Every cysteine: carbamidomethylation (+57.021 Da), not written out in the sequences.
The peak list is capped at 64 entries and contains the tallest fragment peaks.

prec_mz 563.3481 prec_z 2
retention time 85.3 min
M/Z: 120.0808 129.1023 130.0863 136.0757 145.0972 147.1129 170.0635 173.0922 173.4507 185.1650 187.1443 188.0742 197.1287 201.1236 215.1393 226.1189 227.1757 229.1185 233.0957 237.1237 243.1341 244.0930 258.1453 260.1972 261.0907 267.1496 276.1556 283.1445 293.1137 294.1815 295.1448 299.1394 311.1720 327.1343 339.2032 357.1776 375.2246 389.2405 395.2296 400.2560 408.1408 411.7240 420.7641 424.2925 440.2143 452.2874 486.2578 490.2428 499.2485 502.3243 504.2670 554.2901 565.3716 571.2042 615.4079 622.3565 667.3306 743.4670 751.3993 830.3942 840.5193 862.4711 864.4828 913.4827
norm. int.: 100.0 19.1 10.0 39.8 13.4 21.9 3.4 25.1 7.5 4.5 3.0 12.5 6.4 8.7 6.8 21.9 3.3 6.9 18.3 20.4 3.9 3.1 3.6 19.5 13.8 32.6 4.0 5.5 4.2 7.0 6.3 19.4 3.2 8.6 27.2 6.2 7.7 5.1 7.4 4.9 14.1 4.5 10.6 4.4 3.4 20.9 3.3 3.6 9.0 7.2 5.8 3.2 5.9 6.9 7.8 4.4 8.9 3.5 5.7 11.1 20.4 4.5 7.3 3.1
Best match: TAIPQIIIEK, confident
Modified residues: none
Chemical formula: C52H92N12O15
Mass error: +1.0 ppm
Matched intensity: 21%
Bond coverage: 8 of 9
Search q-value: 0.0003
Observed mass: 1124.682 Da
Residues whose order the peaks leave open: T1-A2
Marked peaks:
129.1023: y1-H2O
130.0863: y1-NH3
145.0972: a2
147.1129: y1
173.0922: b2
258.1453: y2-H2O
276.1556: y2
389.2405: y3
420.7641: y7 2+
502.3243: y4
615.4079: y5
743.4670: y6
840.5193: y7
Likely interfering peptide: FFYYEDLK (2+, m/z 562.77): y2 260.1972, b2 295.1448, y3 375.2246, y4 504.2670, y5 667.3306, y6 830.3942

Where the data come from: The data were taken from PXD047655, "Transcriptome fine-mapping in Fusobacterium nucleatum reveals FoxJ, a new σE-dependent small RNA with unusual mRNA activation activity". The specimen is from Fusobacterium nucleatum subsp. nucleatum ATCC 23726. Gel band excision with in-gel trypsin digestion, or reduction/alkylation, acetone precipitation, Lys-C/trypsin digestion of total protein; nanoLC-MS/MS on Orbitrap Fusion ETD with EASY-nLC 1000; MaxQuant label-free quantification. The sample: strain: ATCC 23726; material: cells; genome: NZ_CP028109.1. Proteins were digested with trypsin. The spectra come from Orbitrap Fusion, and fragmentation was by HCD.